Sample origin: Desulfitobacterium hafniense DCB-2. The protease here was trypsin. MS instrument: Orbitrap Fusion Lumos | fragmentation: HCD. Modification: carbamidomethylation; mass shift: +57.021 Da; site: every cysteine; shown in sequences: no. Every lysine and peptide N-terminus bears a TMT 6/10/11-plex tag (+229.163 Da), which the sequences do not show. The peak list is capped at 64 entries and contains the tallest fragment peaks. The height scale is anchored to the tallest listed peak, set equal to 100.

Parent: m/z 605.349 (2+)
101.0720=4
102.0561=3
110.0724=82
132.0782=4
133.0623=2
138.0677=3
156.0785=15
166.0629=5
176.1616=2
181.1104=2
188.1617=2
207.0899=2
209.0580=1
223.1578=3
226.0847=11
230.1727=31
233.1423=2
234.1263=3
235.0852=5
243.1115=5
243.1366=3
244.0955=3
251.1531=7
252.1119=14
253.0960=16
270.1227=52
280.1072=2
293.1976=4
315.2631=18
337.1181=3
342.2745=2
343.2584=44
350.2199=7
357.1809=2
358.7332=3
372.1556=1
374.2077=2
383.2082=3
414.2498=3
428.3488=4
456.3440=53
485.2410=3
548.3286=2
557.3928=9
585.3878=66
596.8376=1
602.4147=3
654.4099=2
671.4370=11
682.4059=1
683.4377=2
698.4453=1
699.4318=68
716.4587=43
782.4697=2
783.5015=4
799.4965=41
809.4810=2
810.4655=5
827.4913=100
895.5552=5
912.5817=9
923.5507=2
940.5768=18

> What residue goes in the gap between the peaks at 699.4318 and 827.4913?
For a gap of 128.0595, the match is glutamine (Q), with residue mass 128.0586.

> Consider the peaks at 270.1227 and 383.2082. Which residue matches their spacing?
A residue mass of 113.0841, that of leucine or isoleucine (L/I), matches the observed gap of 113.0855.

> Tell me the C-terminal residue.
N (asparagine).

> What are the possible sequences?
ILENQIHN
Probability correct: 0.99

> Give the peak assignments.
133.0623 (y1) | 270.1227 (y2) | 383.2082 (y3) | 343.2584 (b1) | 456.3440 (b2) | 585.3878 (b3) | 699.4318 (b4) | 827.4913 (b5) | 940.5768 (b6) | 252.1119 (y2-H2O) | 253.0960 (y2-NH3) | 682.4059 (b4-NH3) | 809.4810 (b5-H2O) | 810.4655 (b5-NH3) | 923.5507 (b6-NH3) | 315.2631 (a1) | 428.3488 (a2) | 557.3928 (a3) | 671.4370 (a4) | 799.4965 (a5) | 912.5817 (a6) | 596.8376 (precursor-NH3++) | 223.1578 (int. IH-CO) | 226.0847 (int. EN-H2O) | 243.1115 (int. NQ) | 243.1366 (int. LE) | 244.0955 (int. EN) | 251.1531 (int. IH) | 357.1809 (int. LEN) | 372.1556 (int. ENQ) | 485.2410 (int. LENQ) | 101.0720 (Imm-Q) | 102.0561 (Imm-E) | 110.0724 (Imm-H) | 230.1727 (tag ion)

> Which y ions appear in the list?
y1, y2 and y3.

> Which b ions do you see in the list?
b1, b2, b3, b4, b5 and b6.

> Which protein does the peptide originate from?
4Fe-4S ferredoxin iron-sulfur binding domain protein (Dhaf_0675, B8FVV4), residues 242 to 249.

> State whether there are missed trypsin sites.
No site was missed.